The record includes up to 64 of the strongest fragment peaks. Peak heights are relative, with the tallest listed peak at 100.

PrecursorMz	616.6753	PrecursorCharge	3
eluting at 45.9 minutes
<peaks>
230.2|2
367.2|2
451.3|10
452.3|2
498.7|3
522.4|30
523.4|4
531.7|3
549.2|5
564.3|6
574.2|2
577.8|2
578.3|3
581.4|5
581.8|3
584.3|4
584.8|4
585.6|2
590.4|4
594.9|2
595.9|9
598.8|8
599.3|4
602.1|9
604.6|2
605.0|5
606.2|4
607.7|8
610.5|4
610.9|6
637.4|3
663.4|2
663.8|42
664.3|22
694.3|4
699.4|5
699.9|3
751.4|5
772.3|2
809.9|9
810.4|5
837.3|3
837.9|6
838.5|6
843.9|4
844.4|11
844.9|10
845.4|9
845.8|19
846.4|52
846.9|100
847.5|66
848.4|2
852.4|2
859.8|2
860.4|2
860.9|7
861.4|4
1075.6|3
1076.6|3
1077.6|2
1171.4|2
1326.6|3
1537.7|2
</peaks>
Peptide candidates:
1. [+304.2071]-FRESATTGGDAK[+304.2071] 0.99
Modified residues: a TMTpro tag on the N-terminus and a TMTpro tag on K12; Molecular formula: C67[13C]14H132N18[15N]4O26; Calculated monoisotopic mass: 1847.0034 Da; Precursor error: +0.4 ppm; Cleavages seen: 6 of 11; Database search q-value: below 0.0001; Source protein: Outer membrane stress sensor protease DegS (KY5_2774, A0A291Q840); Residues: 270-281; Protein's organism: Streptomyces formicae; Measured neutral mass: 1847.004 Da; Order not fixed by the main ion series: F1-T6
Ions assigned: {"y1": 451.3, "b6^2": 498.7, "y2": 522.4, "y2 M+1": 523.4, "b7^2": 549.2, "b8^2": 577.8, "b2-H2O": 590.4, "parent-H2O^3": 610.9, "y3": 637.4, "b10^2": 663.8, "y4": 694.3, "y5": 751.4, "y6": 852.4, "b10": 1326.6}

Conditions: Sample source (organism): Streptomyces formicae. The proteins were cleaved with trypsin. Mass spectrometer: Orbitrap Eclipse. Fragmentation method: CID. The fragment scans are low resolution (about ±0.5 m/z).